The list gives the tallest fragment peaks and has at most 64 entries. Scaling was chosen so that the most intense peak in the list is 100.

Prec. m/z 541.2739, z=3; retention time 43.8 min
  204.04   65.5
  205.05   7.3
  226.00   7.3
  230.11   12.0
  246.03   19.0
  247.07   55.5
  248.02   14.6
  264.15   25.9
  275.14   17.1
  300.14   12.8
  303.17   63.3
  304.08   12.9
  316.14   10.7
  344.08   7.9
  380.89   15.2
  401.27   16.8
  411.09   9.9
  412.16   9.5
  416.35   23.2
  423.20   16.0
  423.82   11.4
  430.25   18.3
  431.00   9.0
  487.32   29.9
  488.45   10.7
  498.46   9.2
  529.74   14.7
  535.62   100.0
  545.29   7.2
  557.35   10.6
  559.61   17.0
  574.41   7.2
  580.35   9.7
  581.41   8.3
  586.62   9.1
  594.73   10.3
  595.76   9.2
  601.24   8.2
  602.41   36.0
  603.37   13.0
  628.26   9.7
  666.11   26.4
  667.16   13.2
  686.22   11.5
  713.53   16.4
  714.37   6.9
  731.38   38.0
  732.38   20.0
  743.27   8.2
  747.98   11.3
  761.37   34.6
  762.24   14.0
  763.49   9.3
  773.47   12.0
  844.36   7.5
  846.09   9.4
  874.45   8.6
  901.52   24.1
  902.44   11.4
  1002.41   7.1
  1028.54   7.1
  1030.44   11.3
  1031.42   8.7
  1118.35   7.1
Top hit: QYGDKEGIEDAIVGK (prob. 99%)
Formula: C70H112N18O26 | Error: +0.2 ppm | Matched intensity: 52% | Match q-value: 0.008 | Residues the ladder does not order: Q1-Y2, G3-K5, G14-K15
What each peak is: 204.04 is y_2, 264.15 is a_2, 275.14 is b_2-NH3, 303.17 is y_3, 416.35 is y_4, 423.20 is y_8(2+), 487.32 is y_5, 488.45 is y_5 13C, 535.62 is precursor-H2O(3+), 574.41 is b_5-H2O, 594.73 is b_11-H2O(2+), 602.41 is y_6, 603.37 is y_6 13C, 666.11 is y_13(2+), 731.38 is y_7, 732.38 is y_7 13C, 844.36 is y_8, 901.52 is y_9, 902.44 is y_9 13C, 1002.41 is b_9-H2O, 1030.44 is y_10, 1031.42 is y_10 13C

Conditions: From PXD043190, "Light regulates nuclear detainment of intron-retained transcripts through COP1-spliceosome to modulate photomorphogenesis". The sample was sourced from Arabidopsis thaliana. The sample: genotype: DCS6 overexpression (YFP tag); treatment: immunoprecipitation bait DCS6 (YFP tag). Peptides were produced with trypsin as the protease. The instrument was Orbitrap Fusion, and the fragmentation method was HCD. Fragment tolerance: 0.5 m/z.